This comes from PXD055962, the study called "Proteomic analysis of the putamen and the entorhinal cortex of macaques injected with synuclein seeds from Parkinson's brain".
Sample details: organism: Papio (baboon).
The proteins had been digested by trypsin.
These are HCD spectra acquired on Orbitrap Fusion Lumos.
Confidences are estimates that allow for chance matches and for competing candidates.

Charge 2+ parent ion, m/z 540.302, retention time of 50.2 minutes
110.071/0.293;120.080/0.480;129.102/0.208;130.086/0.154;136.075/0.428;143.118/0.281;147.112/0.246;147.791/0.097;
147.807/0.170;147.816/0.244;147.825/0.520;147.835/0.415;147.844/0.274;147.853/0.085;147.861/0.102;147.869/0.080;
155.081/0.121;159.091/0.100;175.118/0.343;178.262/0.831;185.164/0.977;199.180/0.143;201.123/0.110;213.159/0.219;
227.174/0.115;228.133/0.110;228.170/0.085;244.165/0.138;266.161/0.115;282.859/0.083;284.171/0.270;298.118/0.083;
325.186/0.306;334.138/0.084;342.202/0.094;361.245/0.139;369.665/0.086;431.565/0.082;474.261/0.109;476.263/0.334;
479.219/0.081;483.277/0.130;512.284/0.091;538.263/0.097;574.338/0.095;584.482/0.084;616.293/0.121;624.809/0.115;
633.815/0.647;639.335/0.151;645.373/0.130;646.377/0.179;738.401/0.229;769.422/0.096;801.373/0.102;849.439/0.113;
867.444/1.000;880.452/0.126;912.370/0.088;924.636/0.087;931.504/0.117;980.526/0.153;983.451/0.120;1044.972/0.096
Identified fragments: 867.444 (y7+) | 185.164 (a2+) | 136.075 (Imm-Y) | 147.112 (y1+) | 738.401 (y6+) | 213.159 (b2+) | 129.102 (y1-H2O+) | 130.086 (y1-NH3+) | 980.526 (y8+) | 639.335 (y5+) | 361.245 (y3+) | 849.439 (y7-H2O+) | 342.202 (b3+)
Possible sequences:
- VIEVYDLTK, firm, 99%
Molecular formula: C50H82N10O16; Calculated mass: 1078.5910 Da; Explained intensity: 31%; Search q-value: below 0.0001; Protein: Phagophore assembly factor 1 (PHAF1, A0A096NJA7); Location: 78-86; Precursor neutral mass: 1078.589 Da